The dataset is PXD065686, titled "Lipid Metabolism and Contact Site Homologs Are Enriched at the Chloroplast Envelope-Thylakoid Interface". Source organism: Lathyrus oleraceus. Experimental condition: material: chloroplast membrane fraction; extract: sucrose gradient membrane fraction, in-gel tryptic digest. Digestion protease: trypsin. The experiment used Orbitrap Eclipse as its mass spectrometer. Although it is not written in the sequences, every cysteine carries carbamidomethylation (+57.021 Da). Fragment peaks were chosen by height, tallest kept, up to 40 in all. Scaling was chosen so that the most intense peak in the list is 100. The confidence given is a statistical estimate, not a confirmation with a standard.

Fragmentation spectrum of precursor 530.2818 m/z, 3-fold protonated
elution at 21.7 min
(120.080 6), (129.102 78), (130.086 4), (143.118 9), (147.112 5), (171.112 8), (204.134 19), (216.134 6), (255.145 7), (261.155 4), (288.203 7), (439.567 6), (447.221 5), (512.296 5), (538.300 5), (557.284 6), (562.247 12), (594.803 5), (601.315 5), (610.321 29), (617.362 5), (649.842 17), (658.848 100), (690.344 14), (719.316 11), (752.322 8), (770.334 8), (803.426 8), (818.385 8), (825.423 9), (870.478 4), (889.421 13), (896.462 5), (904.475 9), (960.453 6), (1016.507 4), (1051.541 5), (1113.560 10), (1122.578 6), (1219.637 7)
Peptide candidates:
1. GSKPPAFTLKDQDGK [99%]
Modifications: none
Formula: C70H113N19O23
Calculated mass: 1587.8257 Da
Explained intensity: 73%
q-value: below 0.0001
Protein match: Peroxiredoxin Q, chloroplastic (KIW84_040684, A0A9D5AKE0)
Species: Pisum sativum
Neutral mass: 1587.824 Da
Matched peaks: 120.080 [imm(F)]; 129.102 [y1-H2O]; 130.086 [y1-NH3]; 147.112 [y1]; 204.134 [y2]; 216.134 [int SK]; 255.145 [b3-H2O]; 439.567 [y12+++]; 447.221 [y4]; 538.300 [b6]; 562.247 [y5]; 601.315 [y11-H2O++]; 610.321 [y11++]; 649.842 [y12-H2O++]; 658.848 [y12++]; 690.344 [y6]; 803.426 [y7]; 904.475 [y8]; 1051.541 [y9]; 1122.578 [y10]; 1219.637 [y11]